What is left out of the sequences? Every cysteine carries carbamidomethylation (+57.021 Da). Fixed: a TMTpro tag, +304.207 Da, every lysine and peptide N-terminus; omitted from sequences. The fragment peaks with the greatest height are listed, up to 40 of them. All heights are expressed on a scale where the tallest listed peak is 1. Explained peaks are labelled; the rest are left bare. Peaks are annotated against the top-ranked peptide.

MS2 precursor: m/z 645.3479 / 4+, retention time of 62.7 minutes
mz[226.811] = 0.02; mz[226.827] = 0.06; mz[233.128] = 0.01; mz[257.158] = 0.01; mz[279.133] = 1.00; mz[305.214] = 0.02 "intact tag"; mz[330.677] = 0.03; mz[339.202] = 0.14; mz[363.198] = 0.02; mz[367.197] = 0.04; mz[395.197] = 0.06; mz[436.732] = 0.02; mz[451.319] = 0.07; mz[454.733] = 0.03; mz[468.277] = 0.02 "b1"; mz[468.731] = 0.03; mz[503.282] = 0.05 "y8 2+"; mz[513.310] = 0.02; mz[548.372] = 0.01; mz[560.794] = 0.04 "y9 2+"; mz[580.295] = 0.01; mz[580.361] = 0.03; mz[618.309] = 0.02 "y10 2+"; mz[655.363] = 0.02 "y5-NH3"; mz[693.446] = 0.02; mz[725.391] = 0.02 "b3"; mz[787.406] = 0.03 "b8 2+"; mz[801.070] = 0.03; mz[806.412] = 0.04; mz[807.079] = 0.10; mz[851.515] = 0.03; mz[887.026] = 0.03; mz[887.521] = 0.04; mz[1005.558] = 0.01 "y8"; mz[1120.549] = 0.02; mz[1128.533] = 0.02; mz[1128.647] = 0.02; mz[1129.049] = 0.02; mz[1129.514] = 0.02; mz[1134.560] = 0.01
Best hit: YWAAKDDDFSVVQNRR (confidence 90%)
Mods: only the fixed ones
Theoretical neutral mass: 2577.3585 Da
Matched intensity: 10%
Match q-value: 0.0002
Protein: Outer membrane protein beta-barrel domain-containing protein (Bd1475, Q6MMZ4)
Residues: 43-58
Taxon: Bdellovibrio bacteriovorus
Measured neutral mass: 2577.362 Da

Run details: The sample analysed here came from Bdellovibrio bacteriovorus HD100. Conditions of this sample: strain: HD100 and K-12 MG1655; material: cell pellet; genotype: wild type; medium: Ca/HEPES buffer. Protease: trypsin. Acquisition was done on Orbitrap Fusion Lumos.